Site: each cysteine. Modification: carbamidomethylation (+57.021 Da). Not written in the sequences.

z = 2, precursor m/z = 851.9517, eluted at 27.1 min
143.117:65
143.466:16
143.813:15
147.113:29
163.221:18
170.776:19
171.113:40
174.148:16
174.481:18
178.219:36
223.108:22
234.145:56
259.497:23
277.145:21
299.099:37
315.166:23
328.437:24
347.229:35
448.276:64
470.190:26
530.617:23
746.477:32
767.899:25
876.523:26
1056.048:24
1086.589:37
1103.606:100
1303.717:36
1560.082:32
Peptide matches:
#1 GIDNSINNEGKLTLSK, probability 99%
PTMs: none; Precursor mass error: -0.5 ppm; Share of listed intensity explained: 54%; Cleavages seen: 8 of 15; From protein: Uncharacterized protein (Fjoh_0601, A5FMD1); Protein positions: 780-795
Peak identities: 147.11 (y1) | 234.15 (y2) | 347.23 (y3) | 448.28 (y4) | 746.48 (y7) | 1103.61 (y10) | 1303.72 (y12) | 171.11 (b2) | 470.19 (b5-NH3) | 143.12 (a2) | 315.17 (internal NSI)

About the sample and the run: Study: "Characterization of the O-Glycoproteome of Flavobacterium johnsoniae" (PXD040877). Biological source: Flavobacterium johnsoniae UW101. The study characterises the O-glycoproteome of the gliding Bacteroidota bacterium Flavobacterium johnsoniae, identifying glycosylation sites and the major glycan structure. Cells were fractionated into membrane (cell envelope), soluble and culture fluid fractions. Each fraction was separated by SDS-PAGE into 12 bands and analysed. The sample: strain: UW101; extract: SDS-PAGE gel bands, trypsin digest. Protein digestion was performed with trypsin. The instrument in this experiment was Orbitrap Fusion Lumos.